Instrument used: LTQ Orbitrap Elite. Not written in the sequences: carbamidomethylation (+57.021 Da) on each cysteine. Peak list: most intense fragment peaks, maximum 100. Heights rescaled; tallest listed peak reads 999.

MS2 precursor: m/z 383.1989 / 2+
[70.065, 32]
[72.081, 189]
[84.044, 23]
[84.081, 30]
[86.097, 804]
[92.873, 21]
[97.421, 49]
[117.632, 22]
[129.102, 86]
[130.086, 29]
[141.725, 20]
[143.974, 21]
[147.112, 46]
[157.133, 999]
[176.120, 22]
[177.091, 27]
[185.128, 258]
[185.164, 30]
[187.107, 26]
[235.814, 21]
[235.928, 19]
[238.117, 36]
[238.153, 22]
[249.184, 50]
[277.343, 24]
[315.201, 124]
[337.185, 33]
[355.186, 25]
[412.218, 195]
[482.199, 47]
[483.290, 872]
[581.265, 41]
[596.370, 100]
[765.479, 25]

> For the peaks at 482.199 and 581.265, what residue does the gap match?
That is a gap of 99.066, so it matches valine (V) (residue mass 99.068).

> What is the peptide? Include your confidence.
ALVS[Phospho]PAK (99%)

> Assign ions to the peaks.
m/z 70.065: immonium P
m/z 72.081: immonium V
m/z 84.081: immonium K-NH3
m/z 86.097: immonium L/I
m/z 129.102: y(1)-H2O
m/z 130.086: y(1)-NH3
m/z 147.112: y(1)
m/z 157.133: a(2)
m/z 185.128: b(2)
m/z 315.201: y(3)
m/z 482.199: y(4)
m/z 483.290: y(5)-H3PO4
m/z 581.265: y(5)
m/z 596.370: y(6)-H3PO4

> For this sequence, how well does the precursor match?
The theoretical value, m/z 383.1990, yields a relative error of -0.1 ppm.

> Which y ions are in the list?
y1, y3, y4 and y5.